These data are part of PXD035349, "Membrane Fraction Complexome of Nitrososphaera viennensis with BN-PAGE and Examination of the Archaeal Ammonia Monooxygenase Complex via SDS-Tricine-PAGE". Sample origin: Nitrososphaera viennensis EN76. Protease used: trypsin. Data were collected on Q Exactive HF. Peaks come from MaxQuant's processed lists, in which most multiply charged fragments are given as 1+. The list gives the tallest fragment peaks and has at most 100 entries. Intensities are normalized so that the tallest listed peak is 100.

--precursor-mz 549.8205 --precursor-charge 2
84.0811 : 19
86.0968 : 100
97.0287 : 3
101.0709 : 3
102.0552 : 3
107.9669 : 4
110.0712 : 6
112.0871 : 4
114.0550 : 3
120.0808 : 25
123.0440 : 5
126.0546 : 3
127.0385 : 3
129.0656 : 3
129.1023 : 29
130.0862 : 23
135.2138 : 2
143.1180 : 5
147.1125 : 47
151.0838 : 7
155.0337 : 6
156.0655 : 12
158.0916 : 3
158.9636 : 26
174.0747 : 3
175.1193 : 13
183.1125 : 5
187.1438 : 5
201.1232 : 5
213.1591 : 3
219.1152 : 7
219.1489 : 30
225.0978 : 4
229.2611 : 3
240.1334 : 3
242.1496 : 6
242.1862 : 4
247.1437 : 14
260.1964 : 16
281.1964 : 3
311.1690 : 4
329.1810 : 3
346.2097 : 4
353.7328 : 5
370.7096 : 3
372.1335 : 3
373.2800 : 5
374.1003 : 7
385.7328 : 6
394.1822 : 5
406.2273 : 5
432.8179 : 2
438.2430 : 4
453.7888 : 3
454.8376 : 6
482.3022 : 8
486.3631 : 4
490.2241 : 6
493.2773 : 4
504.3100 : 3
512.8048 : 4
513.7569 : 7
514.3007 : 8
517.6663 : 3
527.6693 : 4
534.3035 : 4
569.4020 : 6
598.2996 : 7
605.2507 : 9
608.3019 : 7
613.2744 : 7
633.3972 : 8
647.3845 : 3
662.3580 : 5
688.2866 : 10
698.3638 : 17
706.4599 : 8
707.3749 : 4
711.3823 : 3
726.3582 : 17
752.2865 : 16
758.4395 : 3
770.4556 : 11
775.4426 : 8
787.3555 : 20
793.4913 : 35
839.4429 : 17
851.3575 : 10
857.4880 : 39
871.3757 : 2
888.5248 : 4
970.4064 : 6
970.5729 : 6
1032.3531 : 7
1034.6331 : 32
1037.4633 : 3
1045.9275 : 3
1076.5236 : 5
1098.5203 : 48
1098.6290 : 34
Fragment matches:
ion	m/z
y(1)	147.1125
y(2)	260.1964
y(3)	373.2800
y(4)	486.3631
y(5)	633.3972
y(6)	770.4556
y(6)++	385.7328
y(7)	857.4880
y(8)	970.5729
y(9)++	514.3007
b(2)	129.0656
b(3)	242.1496
b(4)	329.1810
b(6)	613.2744
b(7)	726.3582
b(8)	839.4429
y(1)-H2O	129.1023
y(1)-NH3	130.0862
y(2)-H2O	242.1862
y(5)-CH4SO	569.4020
y(6)-CH4SO	706.4599
y(6)-CH4SO++	353.7328
y(7)-CH4SO	793.4913
y(9)-CH4SO++	482.3022
b(4)-H2O	311.1690
b(7)-CH4SO	662.3580
b(8)-CH4SO	775.4426
b(9)-CH4SO	888.5248
a(2)	101.0709
a(7)	698.3638
precursor	1098.6290
internal-SHM(+15.99)	372.1335
K-NH3 immonium	84.0811
L/I immonium	86.0968
H immonium	110.0712
Putative IDs:
- AGISHM(+15.99)ILLK [firm]
Molecular formula: C49H87N13O13S
Theoretical neutral mass: 1097.6267 Da
Precursor mass error: -0.2 ppm
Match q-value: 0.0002
Protein's organism: Nitrososphaera viennensis
Measured neutral mass: 1097.626 Da
Order not fixed by the main ion series: none